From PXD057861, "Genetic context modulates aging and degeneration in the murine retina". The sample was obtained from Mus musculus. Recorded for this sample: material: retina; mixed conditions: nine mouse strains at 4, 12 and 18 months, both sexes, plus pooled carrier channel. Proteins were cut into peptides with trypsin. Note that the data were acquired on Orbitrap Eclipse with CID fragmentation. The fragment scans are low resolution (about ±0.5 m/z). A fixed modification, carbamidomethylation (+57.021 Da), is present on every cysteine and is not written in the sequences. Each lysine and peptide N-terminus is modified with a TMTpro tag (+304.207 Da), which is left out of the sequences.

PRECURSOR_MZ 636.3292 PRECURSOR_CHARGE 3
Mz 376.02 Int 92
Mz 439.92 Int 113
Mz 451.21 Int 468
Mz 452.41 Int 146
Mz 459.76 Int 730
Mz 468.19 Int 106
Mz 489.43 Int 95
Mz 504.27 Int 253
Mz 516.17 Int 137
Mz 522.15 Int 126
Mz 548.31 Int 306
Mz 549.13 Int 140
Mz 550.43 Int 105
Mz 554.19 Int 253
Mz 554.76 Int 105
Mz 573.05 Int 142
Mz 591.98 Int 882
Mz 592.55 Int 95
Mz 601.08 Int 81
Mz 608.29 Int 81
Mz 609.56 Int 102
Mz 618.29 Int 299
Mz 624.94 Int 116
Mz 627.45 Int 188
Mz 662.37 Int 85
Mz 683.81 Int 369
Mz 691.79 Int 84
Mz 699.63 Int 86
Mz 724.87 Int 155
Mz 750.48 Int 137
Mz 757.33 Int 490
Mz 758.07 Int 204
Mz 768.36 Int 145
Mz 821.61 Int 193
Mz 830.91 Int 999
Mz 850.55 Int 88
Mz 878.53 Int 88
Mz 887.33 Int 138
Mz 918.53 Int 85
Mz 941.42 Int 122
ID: LCATQFNNIFFLD
Confidence: 0.90
Mods: only the fixed ones; Formula: C82[13C]7H132N18[15N]2O24S; Theoretical neutral mass: 1905.9620 Da; Share of listed intensity explained: 29%; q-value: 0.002; Order taken from the database: L1-T4, F6-N7, L12-D13
Ion assignments: b11++ (830.91), b10++ (757.33), b9++ (683.81), b8++ (627.45), y6 (768.36), b4 (750.48), a2 (550.43), b5 (878.53)